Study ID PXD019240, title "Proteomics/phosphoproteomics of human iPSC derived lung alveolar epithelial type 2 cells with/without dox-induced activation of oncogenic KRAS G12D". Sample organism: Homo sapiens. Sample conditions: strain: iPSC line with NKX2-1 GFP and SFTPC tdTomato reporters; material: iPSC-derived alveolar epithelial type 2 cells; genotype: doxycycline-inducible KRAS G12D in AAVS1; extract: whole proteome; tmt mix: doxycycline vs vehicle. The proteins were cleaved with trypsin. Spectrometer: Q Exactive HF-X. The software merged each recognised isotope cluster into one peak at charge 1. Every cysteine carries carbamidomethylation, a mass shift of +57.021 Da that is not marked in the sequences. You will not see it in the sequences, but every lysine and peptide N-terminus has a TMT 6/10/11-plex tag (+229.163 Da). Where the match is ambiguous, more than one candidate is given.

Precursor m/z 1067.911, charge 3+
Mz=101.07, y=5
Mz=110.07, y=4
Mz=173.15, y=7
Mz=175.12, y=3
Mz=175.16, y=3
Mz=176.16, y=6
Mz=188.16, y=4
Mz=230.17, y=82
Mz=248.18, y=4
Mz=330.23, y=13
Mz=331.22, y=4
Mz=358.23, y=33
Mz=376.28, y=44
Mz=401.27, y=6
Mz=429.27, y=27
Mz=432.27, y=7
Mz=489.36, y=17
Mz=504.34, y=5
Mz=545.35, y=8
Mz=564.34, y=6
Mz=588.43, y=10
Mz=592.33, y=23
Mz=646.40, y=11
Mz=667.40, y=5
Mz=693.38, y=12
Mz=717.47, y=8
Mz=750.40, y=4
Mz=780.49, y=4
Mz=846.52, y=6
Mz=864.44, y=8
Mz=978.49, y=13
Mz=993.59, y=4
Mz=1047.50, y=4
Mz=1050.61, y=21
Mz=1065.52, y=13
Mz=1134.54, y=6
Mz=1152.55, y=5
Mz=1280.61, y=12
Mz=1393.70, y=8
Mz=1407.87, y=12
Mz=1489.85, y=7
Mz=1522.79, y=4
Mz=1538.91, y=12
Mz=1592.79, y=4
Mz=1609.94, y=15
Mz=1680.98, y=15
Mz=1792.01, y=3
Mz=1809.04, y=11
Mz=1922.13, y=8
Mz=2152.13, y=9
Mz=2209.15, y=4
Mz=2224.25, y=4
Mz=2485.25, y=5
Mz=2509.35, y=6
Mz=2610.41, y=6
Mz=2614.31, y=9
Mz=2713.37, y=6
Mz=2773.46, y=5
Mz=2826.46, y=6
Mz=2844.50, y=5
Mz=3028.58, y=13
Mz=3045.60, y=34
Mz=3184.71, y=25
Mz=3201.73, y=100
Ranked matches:
* QAYTGNNSSQIQAAMKGFEEVIK (near certain, 99%)
Monoisotopic mass: 3200.7108 Da | Share of listed intensity explained: 80% | Bonds covered: 22 of 22 | Protein's organism: Homo sapiens | Residues whose order the peaks leave open: none
Ion assignments:
376.28 y(1)
489.36 y(2)
588.43 y(3)
717.47 y(4)
846.52 y(5)
993.59 y(6)
1050.61 y(7)
1407.87 y(8)
1538.91 y(9)
1609.94 y(10)
1680.98 y(11)
1809.04 y(12)
1922.13 y(13)
2224.25 y(16)
2509.35 y(19)
2610.41 y(20)
2773.46 y(21)
2844.50 y(22)
358.23 b(1)
429.27 b(2)
592.33 b(3)
693.38 b(4)
750.40 b(5)
864.44 b(6)
978.49 b(7)
1065.52 b(8)
1152.55 b(9)
1280.61 b(10)
1393.70 b(11)
1592.79 b(13)
2152.13 b(16)
2209.15 b(17)
2485.25 b(19)
2614.31 b(20)
2713.37 b(21)
2826.46 b(22)
1792.01 y(12)-NH3
1047.50 b(8)-H2O
1134.54 b(9)-H2O
330.23 a(1)
401.27 a(2)
564.34 a(3)
3201.73 precursor
101.07 Q immonium
230.17 intact tag